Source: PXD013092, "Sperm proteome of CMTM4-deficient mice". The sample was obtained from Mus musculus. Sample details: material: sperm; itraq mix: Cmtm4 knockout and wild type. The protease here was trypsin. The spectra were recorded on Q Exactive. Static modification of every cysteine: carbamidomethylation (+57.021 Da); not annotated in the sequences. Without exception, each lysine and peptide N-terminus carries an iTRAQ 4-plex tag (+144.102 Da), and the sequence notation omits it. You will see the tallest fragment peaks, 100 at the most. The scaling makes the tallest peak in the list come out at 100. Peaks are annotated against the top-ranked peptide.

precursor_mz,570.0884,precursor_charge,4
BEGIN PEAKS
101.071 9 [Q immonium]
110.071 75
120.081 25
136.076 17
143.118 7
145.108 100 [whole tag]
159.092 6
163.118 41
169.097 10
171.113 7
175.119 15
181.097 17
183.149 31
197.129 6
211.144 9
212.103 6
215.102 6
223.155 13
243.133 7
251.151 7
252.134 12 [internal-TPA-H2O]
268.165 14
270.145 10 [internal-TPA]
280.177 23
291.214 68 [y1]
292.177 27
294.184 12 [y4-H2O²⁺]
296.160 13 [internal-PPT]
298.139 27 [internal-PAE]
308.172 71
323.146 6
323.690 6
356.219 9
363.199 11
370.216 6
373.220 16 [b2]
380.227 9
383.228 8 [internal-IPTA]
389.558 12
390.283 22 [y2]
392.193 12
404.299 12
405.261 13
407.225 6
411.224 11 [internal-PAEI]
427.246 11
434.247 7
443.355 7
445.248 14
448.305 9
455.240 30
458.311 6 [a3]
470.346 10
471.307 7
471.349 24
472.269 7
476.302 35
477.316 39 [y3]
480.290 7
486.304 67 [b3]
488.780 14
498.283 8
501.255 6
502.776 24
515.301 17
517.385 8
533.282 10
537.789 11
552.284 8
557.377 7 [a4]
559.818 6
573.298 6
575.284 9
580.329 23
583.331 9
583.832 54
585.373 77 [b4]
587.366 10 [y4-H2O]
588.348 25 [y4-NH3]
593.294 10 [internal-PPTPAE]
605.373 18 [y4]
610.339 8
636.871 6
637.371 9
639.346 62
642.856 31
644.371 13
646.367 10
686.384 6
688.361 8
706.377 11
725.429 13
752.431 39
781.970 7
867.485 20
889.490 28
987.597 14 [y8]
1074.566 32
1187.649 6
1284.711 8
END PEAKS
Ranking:
1. VELVPPTPAEIPTAIQSVK (0.90)
Formula: C99[13C]6H177N23[15N]2O30 | Monoisotopic mass: 2276.3235 Da | Matched intensity: 32% | Bond coverage: 8 of 18 | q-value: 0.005 | Protein's organism: Mus musculus